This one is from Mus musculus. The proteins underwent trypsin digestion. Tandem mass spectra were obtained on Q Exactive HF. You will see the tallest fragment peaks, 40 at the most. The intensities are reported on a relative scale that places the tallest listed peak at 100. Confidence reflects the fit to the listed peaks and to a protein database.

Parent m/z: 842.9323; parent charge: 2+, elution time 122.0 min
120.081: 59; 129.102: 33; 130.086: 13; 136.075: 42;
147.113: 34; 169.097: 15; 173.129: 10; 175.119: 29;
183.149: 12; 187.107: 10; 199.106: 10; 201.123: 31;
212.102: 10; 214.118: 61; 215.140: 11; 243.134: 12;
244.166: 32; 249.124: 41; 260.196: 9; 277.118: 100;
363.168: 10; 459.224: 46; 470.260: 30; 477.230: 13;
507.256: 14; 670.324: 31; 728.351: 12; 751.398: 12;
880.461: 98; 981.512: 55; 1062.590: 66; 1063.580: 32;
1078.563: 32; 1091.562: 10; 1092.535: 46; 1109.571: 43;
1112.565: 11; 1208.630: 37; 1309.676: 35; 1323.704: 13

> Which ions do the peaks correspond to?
{"imm F": 120.081, "y1-18": 129.102, "y1-17": 130.086, "imm Y": 136.075, "y1": 147.113, "int(VT-28)": 173.129, "int(TP)": 199.106, "int(VT)": 201.123, "a2": 249.124, "y2": 260.196, "b2": 277.118, "b4-18": 459.224, "b4": 477.230, "y4": 507.256, "y5": 670.324, "y7": 880.461, "y8": 981.512, "y9-18": 1091.562, "y9-17": 1092.535, "y9": 1109.571, "y10": 1208.630, "y11": 1309.676}

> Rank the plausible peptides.
FEVTVQTPLYC(+57.02)SLK (prob. 0.99)